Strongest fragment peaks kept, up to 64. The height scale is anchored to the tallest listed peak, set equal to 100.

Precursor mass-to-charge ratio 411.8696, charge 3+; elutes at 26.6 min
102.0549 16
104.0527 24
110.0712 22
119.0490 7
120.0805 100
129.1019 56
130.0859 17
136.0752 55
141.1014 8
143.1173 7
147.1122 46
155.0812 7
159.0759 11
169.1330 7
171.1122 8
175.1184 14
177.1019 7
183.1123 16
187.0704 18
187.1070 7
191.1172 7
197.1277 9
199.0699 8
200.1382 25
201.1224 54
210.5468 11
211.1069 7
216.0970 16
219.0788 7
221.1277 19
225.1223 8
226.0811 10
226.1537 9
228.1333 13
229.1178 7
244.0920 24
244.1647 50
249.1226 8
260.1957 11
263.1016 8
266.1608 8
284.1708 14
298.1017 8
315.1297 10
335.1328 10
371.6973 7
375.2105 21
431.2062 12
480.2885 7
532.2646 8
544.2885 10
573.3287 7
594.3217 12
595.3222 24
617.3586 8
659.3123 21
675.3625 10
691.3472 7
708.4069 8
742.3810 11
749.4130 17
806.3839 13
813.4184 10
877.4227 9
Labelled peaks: 147.1122 (y1), 284.1708 (y2), 431.2062 (y3), 544.2885 (y4), 659.3123 (y5), 806.3839 (y6), 877.4227 (y7), 228.1333 (b2), 129.1019 (y1-H2O), 130.0859 (y1-NH3), 266.1608 (y2-H2O), 480.2885 (y4-CH4SO), 595.3222 (y5-CH4SO), 742.3810 (y6-CH4SO), 813.4184 (y7-CH4SO), 211.1069 (b2-NH3), 200.1382 (a2), 315.1297 (int(NEA)), 102.0549 (immonium E), 104.0527 (immonium M), 110.0712 (immonium H), 120.0805 (immonium F)
Peptide call: INEAFDLM[Oxidation]HK
Assignment confidence: firm
Other possibilities: none
Modified residues: oxidation on M8 | Monoisotopic mass: 1232.5860 Da | Bond coverage: 8 of 9 | Precursor neutral mass: 1232.587 Da | Residues the ladder does not order: I1-N2

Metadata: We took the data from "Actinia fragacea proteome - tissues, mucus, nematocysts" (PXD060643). Sample source (organism): Actinia fragacea. Sample details: extract: SDT buffer protein extract, trypsin digest. The digesting enzyme was trypsin. Instrument | Q Exactive HF.